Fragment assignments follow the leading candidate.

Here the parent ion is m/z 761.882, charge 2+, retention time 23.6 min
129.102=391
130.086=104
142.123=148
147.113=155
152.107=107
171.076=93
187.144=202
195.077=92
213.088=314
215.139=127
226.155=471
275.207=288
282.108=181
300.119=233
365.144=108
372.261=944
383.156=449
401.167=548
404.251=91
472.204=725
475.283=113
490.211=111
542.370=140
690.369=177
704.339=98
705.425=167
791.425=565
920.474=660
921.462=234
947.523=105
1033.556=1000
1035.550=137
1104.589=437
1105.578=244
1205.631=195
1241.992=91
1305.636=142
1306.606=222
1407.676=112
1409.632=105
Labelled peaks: y1 at 147.113, y2 at 275.207, y3 at 404.251, y4 at 475.283, y6 at 690.369, y7 at 791.425, y8 at 920.474, y9 at 1033.556, y10 at 1104.589, y11 at 1205.631, b5 at 490.211, y1-H2O at 129.102, y1-NH3 at 130.086, b2-H2O at 213.088, b3-H2O at 300.119, b4-H2O at 401.167, b5-H2O at 472.204
Call: [+42.0106]-STSTALETTNAEKK (prob. 0.99)
Molecular formula: C62H107N17O27; Calculated monoisotopic mass: 1521.7522 Da; Cleavages seen: 10 of 13; From protein: Ubiquitin-like domain-containing protein (CAALFM_C501890WA, A0A1D8PNB1); Position in protein: 2-15; Precursor neutral mass: 1521.749 Da
Further peaks fit a co-eluting peptide: LTGGEDNQYGIPKK (2+, m/z 760.39): b2 at 215.139, y3 at 372.261, y6 at 705.425, y8 at 947.523, y12 at 1305.636

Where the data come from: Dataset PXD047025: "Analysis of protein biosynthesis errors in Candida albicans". This one is from Candida albicans. Recorded for this sample: strain: T0; genotype: wild type; material: cells; medium: YPD; time: exponential phase (OD 1.0-1.5). The peptides come from proteins digested with trypsin. Measured on Q Exactive.